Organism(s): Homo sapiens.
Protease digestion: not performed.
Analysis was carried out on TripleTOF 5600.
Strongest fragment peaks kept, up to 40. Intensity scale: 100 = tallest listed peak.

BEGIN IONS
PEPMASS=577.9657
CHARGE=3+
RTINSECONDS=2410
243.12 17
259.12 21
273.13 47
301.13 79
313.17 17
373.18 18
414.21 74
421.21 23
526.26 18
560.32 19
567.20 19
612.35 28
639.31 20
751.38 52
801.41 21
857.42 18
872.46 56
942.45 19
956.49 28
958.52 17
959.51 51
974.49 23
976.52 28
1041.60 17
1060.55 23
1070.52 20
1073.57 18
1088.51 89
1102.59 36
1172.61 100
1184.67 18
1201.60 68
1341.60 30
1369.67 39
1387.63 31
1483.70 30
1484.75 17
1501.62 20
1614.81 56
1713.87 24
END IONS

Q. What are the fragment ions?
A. 273.13 (a2) | 301.13 (b2) | 414.21 (b3) | 560.32 (y5) | 751.38 (b13++) | 857.42 (b7) | 1102.59 (y10) | 1172.61 (b10) | 1369.67 (b12-H2O) | 1387.63 (b12) | 1483.70 (b13-H2O) | 1484.75 (b13-NH3) | 1614.81 (b14)

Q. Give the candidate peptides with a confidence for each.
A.
1. NWLTDARMLASQNIV [0.99]

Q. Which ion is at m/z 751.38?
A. m/z 751.38 corresponds to b13++, i.e. the first 13 residues (NWLTDARMLASQN), charge 2+.

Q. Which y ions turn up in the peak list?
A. y5 and y10.

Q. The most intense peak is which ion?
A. m/z 1172.61 = b10; the first 10 residues (NWLTDARMLA), charge 1+.

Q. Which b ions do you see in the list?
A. b2, b3, b7, b10, b12, b13 and b14.